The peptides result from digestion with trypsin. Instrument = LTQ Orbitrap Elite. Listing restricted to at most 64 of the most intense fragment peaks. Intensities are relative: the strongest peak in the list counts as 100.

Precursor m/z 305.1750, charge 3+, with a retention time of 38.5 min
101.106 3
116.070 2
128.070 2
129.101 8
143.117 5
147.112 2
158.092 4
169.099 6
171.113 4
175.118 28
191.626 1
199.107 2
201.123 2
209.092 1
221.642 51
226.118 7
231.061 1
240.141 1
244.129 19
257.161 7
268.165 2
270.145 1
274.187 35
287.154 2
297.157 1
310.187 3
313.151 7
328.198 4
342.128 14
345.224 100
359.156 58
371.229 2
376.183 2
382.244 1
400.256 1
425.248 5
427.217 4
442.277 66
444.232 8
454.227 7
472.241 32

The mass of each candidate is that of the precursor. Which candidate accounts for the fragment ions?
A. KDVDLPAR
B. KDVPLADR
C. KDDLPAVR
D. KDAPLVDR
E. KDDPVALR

C, peptide KDDLPAVR. Matched b and y ions by option: 2 for A, 2 for B, 8 for C, 2 for D and 3 for E.

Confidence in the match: confident
Fragment matches:
- y1 +R, 175.118
- y2 +V, 274.187
- y3 +A, 345.224
- y4 +P, 442.277
- y4^2+, 221.642
- b2 +KD, 244.129
- b3 +D, 359.156
- b4 +L, 472.241
- y1-17, 158.092
- y2-17, 257.161
- y3-17, 328.198
- y4-17, 425.248
- b2-18, 226.118
- b3-17, 342.128
- b4-18, 454.227
- a1, 101.106
- int(AV-28), 143.117
- int(PA), 169.099
- int(AV), 171.113
- int(DD), 231.061
- int(PAV), 268.165